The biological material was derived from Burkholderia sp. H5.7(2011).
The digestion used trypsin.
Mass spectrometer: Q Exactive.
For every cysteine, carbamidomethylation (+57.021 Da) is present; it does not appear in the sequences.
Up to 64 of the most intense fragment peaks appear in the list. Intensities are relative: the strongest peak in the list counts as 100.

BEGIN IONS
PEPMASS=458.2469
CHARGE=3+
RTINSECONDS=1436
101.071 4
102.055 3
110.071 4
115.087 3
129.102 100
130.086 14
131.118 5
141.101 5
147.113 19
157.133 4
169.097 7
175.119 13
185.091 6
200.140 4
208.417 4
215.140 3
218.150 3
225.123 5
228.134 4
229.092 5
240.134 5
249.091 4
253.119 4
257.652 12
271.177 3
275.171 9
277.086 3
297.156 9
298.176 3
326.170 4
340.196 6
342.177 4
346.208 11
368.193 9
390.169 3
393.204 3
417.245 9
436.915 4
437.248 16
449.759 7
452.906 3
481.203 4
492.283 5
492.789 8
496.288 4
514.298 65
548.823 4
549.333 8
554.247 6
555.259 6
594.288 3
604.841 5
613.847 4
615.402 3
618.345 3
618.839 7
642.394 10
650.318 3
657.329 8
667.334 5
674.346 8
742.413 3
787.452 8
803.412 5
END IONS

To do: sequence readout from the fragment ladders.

The precursor ion at m/z 458.2469 carries charge 3+, so its neutral mass is 1371.719 Da.

y series, C-terminal end first, starting from the mass of water plus a proton (19.018):
y1 147.113: +128.095 = K
y2 218.150: +71.037 = A
y3 275.171: +57.021 = G
y4 346.208: +71.037 = A
y5 417.245: +71.037 = A
y6 514.298: +97.053 = P
y7 642.394: +128.096 = K
From the last y ion up to MH+: 730.33 = residues left unassigned

Beginning at a proton (1.007), read the b ions from the N-terminus:
b2 277.086: +276.079 = a mass that would fit E + M(+15.99)
b3 390.169: +113.083 = L/I

Between the cleavages of b 390.169 and y 642.394, by the precursor mass: 341.17 = residues left unassigned

That gives (276.079 Da)L(341.17 Da)KPAAGAK; these steps do not settle the rest. L is written for L/I.

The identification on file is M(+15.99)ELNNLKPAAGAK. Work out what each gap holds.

276.079 = M(+15.99)E (calculated 276.078)
341.17 = NNL (calculated 341.170)
The whole peptide comes to 1371.718 Da, against 1371.719 measured.

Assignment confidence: 0.99
Marked peaks:
immonium E: 102.055
y1-H2O: 129.102
y1-NH3: 130.086
y1: 147.113
y2-H2O: 200.140
y2: 218.150
int PAA: 240.134
a2: 249.091
y6(2+): 257.652
y3: 275.171
b2: 277.086
int PAAG: 297.156
b3-CH4SO: 326.170
int LNN: 342.177
y4: 346.208
int PAAGA: 368.193
b3: 390.169
y5: 417.245
p-CH4SO(3+): 436.915
y10(2+): 492.283
y6: 514.298
y11(2+): 548.823
y7: 642.394